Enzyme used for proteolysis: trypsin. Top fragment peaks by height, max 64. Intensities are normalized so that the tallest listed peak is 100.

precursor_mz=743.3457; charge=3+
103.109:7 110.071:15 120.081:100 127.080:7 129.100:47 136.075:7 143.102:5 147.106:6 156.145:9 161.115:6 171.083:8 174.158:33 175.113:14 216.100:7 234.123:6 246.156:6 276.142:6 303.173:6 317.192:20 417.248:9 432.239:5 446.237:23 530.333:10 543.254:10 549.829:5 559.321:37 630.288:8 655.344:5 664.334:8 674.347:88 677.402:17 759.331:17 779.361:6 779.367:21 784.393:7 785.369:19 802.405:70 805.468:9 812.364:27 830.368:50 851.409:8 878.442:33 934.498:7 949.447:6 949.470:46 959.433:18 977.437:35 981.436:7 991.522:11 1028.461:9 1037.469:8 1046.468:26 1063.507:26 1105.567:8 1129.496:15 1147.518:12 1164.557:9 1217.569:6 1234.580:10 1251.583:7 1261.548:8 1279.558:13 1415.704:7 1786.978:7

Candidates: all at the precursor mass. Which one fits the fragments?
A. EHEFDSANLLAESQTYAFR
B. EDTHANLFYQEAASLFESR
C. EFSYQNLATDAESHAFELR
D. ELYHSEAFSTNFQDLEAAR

D
Matching b and y ions: 0 for A, 0 for B, 2 for C and 16 for D.

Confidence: confident, 99%
Annotated peaks:
  110.07 Imm-H
  120.08 Imm-F
  136.08 Imm-Y
  216.10 internal TN
  246.16 y2
  317.19 y3
  446.24 y4
  543.25 b4
  559.32 y5
  630.29 b5
  674.35 y6
  759.33 b6
  784.39 y7-H2O
  785.37 y7-NH3
  802.41 y7
  812.36 b7-H2O
  830.37 b7
  949.47 y8
  959.43 b8-H2O
  977.44 b8
  1046.47 b9-H2O
  1063.51 y9
  1147.52 b10-H2O
  1164.56 y10
  1234.58 y11-NH3
  1251.58 y11
  1261.55 b11-H2O
  1279.56 b11